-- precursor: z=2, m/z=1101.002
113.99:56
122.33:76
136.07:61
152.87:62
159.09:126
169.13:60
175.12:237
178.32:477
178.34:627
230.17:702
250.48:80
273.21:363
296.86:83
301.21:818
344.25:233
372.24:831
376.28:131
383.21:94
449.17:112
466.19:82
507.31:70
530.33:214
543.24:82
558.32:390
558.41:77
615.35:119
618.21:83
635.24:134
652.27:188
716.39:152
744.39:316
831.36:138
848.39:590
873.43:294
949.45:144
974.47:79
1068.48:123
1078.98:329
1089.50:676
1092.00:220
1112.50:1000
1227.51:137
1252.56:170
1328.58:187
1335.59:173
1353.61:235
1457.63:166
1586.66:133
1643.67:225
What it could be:
#1 [TMT6plex]-AAWGEETDYTPVWC[Carbamidomethyl]MR: 99%
Modifications: a TMT 6/10/11-plex tag on the N-terminus and carbamidomethylation on C14 | Formula: C95[13C]4H142N23[15N]O29S2 | Theoretical neutral mass: 2199.9921 Da | Backbone bonds with an ion: 13 of 15 | Organism: Homo sapiens | Stretches of unproven order: P11-V12, C14-M15
Peak annotations:
113.99:56 ?
122.33:76 ?
136.07:61 imm Y
152.87:62 ?
159.09:126 imm W
169.13:60 ?
175.12:237 y1
178.32:477 ?
178.34:627 ?
230.17:702 cleaved tag
250.48:80 ?
273.21:363 a1
296.86:83 ?
301.21:818 b1
344.25:233 a2
372.24:831 b2
376.28:131 ?
383.21:94 PVW internal
449.17:112 y3-17
466.19:82 y3
507.31:70 ?
530.33:214 a3
543.24:82 PVWC[Carbamidomethyl] internal
558.32:390 b3
558.41:77 ?
615.35:119 b4
618.21:83 ?
635.24:134 y4-17
652.27:188 y4
716.39:152 a5
744.39:316 b5
831.36:138 y6-17
848.39:590 y6
873.43:294 b6
949.45:144 y7
974.47:79 b7
1068.48:123 ?
1078.98:329 ?
1089.50:676 b8
1092.00:220 precursor-18(2+)
1112.50:1000 y8
1227.51:137 y9
1252.56:170 b9
1328.58:187 y10
1335.59:173 b10-18
1353.61:235 b10
1457.63:166 y11
1586.66:133 y12
1643.67:225 y13

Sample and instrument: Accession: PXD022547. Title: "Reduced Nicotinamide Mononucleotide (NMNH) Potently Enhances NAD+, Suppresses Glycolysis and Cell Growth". Source species: Homo sapiens. Recorded for this sample: material: cultured cells. Peptides were produced with trypsin as the protease. Which instrument and fragmentation? Orbitrap Fusion Lumos and HCD.